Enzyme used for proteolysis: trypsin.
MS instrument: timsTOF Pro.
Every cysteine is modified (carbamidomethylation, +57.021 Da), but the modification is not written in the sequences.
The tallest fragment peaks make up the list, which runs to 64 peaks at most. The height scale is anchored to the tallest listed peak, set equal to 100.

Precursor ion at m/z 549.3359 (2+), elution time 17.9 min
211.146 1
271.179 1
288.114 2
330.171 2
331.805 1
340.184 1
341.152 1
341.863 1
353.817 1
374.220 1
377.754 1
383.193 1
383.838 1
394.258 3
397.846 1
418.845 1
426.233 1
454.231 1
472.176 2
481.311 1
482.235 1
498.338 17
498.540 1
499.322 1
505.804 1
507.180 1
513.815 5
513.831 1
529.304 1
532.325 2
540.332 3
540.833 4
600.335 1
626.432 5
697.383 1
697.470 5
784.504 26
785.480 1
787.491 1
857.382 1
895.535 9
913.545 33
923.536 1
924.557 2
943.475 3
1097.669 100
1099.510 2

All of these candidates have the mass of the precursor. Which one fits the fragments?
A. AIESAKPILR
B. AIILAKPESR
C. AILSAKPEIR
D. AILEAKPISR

(A)

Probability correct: 0.99
Annotation:
498.338  y4
626.432  y5
697.470  y6
784.504  y7
913.545  y8
513.815  y9^2
600.335  b6
697.383  b7
271.179  y2-17
481.311  y4-17
895.535  y8-18
383.193  b4-18
454.231  b5-18
540.332  prec-18^2
1097.669  prec